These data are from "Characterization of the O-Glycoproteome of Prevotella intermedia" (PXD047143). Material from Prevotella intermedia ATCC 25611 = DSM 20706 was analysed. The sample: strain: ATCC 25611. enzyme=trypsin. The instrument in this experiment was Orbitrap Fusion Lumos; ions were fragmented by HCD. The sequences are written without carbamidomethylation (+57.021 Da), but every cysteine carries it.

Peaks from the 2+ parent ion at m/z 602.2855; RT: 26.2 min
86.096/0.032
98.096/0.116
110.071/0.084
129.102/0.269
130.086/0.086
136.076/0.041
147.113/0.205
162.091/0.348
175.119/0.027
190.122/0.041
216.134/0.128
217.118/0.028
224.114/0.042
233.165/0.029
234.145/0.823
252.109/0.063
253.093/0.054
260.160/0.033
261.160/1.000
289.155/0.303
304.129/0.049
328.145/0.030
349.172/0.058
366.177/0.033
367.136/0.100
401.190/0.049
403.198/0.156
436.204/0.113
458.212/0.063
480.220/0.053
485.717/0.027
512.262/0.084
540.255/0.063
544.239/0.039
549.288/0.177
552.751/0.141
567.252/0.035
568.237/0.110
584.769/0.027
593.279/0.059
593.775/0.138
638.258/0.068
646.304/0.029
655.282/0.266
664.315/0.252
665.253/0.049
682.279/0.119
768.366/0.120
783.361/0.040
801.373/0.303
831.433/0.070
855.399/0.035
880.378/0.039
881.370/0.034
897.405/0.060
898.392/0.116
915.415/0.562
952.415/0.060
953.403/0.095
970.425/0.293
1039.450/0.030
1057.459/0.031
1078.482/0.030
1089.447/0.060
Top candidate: [+26.0157]-VYNHDLSDSK
Confidence: moderate
Matched peaks: Imm-L/I (86.096); a(1) (98.096); Imm-H (110.071); y(1)-H2O (129.102); y(1)-NH3 (130.086); Imm-Y (136.076); y(1) (147.113); y(2)-H2O (216.134); y(2)-NH3 (217.118); int. NH-CO (224.114); y(2) (234.145); int. NH (252.109); int. HD (253.093); a(2) (261.160); b(2) (289.155); b(5)++ (328.145); y(3) (349.172); int. HDL (366.177); int. NHD (367.136); y(7)++ (401.190); b(3) (403.198); y(4) (436.204); y(8)++ (458.212); int. NHDL (480.220); b(8)++ (485.717); a(4) (512.262); b(4) (540.255); y(5) (549.288); prec-H2O++ (593.279); prec-NH3++ (593.775); b(5)-NH3 (638.258); y(6)-H2O (646.304); b(5) (655.282); y(6) (664.315); b(6) (768.366); y(7)-H2O (783.361); y(7) (801.373); b(7) (855.399); y(8)-H2O (897.405); y(8)-NH3 (898.392); y(8) (915.415); b(8)-H2O (952.415); b(8)-NH3 (953.403); b(8) (970.425); b(9)-H2O (1039.450); b(9) (1057.459); y(9) (1078.482)